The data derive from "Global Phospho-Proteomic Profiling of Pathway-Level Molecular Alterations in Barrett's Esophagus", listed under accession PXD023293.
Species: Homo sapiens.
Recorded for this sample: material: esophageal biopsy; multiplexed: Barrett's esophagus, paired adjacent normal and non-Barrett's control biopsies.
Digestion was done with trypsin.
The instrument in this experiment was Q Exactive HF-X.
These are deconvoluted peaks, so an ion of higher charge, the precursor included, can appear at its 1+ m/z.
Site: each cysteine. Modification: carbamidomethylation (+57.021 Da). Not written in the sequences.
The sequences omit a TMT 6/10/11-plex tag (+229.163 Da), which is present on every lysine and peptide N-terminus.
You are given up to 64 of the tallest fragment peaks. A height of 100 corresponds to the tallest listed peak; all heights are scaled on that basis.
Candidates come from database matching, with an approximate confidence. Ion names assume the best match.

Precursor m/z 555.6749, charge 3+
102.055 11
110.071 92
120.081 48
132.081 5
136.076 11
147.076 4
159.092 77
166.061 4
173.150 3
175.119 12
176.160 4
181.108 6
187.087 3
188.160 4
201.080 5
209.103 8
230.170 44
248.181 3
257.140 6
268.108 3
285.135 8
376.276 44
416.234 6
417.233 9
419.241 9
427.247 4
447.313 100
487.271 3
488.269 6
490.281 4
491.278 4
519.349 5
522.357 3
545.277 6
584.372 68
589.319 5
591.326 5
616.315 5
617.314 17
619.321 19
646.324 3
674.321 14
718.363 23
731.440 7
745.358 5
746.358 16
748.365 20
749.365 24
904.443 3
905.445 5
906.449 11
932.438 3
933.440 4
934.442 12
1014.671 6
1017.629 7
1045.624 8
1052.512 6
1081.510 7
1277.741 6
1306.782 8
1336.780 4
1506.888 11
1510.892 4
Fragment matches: {"y1 +R": 175.119, "y10": 1336.780, "b6": 1014.671, "b8 +YE": 1306.782, "imm. E": 102.055, "imm. Y": 136.076, "whole tag": 230.170}
Peptide call: VGSALKYEALR - 65%
Neutral mass: 1664.003 Da